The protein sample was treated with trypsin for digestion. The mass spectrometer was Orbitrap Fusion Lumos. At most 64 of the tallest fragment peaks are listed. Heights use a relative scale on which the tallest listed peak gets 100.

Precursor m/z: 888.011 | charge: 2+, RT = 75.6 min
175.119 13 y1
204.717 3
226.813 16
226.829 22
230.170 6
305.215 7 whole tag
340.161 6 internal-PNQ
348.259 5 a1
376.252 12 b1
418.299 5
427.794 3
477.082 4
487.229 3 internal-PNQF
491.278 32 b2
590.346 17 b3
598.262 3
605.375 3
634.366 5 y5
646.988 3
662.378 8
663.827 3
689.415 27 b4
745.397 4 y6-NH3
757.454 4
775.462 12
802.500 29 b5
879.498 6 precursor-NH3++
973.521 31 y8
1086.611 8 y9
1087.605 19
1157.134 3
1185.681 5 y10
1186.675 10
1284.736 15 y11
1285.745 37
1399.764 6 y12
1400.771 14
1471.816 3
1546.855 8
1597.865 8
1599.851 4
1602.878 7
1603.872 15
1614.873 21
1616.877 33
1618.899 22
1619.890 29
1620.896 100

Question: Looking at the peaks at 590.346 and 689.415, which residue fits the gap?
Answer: For a gap of 99.069, the match is valine (V), with residue mass 99.068.

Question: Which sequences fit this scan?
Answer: [TMTpro]-ADVVLPNQFQALR (0.99)